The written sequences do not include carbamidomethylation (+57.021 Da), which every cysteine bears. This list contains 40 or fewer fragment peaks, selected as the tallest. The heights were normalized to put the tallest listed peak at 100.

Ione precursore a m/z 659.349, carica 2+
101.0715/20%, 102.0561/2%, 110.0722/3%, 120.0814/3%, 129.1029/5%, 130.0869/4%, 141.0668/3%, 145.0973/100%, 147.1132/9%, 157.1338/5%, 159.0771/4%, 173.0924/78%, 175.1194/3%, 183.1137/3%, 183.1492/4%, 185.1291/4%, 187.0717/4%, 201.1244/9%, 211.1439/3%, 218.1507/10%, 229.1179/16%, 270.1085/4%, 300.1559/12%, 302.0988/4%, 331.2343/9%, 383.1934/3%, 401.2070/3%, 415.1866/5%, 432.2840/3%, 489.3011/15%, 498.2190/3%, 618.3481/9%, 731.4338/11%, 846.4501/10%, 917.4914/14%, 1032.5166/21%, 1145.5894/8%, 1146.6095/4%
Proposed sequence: TALDADLEGTLAK, confident
Modified residues: none; Calculated mass: 1316.6824 Da; Intensity explained: 88%; Bonds covered: 11 of 12; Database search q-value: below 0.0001
Ions assigned: 102.0561 -> E immonium, 129.1029 -> y1-H2O, 130.0869 -> y1-NH3, 141.0668 -> int(GT-H2O), 145.0973 -> a2, 147.1132 -> y1, 157.1338 -> int(AL-CO), 159.0771 -> int(GT), 173.0924 -> b2, 185.1291 -> int(AL), 187.0717 -> int(DA), 201.1244 -> y2-NH3, 218.1507 -> y2, 229.1179 -> int(LD), 300.1559 -> int(ALD), 302.0988 -> int(DAD), 331.2343 -> y3, 383.1934 -> b4-H2O, 401.2070 -> b4, 432.2840 -> y4, 489.3011 -> y5, 618.3481 -> y6, 731.4338 -> y7, 846.4501 -> y8, 917.4914 -> y9, 1032.5166 -> y10, 1145.5894 -> y11

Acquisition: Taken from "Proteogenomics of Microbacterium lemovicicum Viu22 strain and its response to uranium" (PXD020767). Sample: Microbacterium sp. LEw-1055. Sample details: strain: Viu22. The enzyme used for digestion was trypsin. Instrument of acquisition: Q Exactive HF.